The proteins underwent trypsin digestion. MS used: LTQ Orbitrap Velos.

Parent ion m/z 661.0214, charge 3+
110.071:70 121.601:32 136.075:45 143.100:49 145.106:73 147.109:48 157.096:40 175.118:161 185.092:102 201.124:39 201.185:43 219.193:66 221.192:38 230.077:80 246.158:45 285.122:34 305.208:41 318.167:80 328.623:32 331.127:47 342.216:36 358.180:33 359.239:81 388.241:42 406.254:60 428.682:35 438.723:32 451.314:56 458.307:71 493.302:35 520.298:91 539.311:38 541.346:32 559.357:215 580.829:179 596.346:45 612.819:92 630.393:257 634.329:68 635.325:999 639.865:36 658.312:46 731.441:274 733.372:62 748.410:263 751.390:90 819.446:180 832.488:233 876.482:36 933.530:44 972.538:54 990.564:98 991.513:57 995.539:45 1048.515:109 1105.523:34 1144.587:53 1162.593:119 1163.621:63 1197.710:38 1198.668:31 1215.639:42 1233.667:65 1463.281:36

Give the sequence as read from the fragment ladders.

At charge 3+, a precursor m/z of 661.0214 gives a neutral mass of 1980.042 Da.

We read the y series from the C-terminus, starting from water plus a proton (19.018):
y1 175.118: +156.100 = R
y2 246.158: +71.040 = A
y3 359.239: +113.081 = L/I
y4 458.307: +99.068 = V
y5 559.357: +101.050 = T
y6 630.393: +71.036 = A
y7 731.441: +101.048 = T
y8 832.488: +101.047 = T
y9 933.530: +101.042 = T
y10 990.564: +57.034 = G
y12 1162.593: +172.029 = maybe D + G; order not shown
Whole peptide (MH+) minus the last y ion: 818.46 = an unresolved gap

b ladder, starting at 1.007 for a proton, read from the N-terminus:
b1 406.254: +405.247 = T with the terminal +304.21
b2 520.298: +114.044 = N
b3 635.325: +115.027 = D
b4 748.410: +113.085 = L/I
b5 819.446: +71.036 = A
b6 876.482: +57.036 = G
b7 991.513: +115.031 = D
b8 1048.515: +57.002 = G

This spectrum was matched to [+304.2054]-TNDIAGDGTTTATVLAR, which has a computed mass of 1980.043 Da. The masses do not tell L from I, so that choice is not read from the ladders.

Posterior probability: 0.99
Annotated peaks: 635.325 = b3, 731.441 = y7, 748.410 = b4, 630.393 = y6, 832.488 = y8, 559.357 = y5, 819.446 = b5, 175.118 = y1, 1162.593 = y12, 1048.515 = b8, 990.564 = y10, 520.298 = b2, 359.239 = y3, 230.077 = internal ND, 458.307 = y4, 1233.667 = y13, 406.254 = b1, 991.513 = b7, 972.538 = y10-H2O, 1144.587 = y12-H2O, 246.158 = y2, 933.530 = y9, 1215.639 = y13-H2O, 201.124 = internal TV, 876.482 = b6, 342.216 = y3-NH3, 541.346 = y5-H2O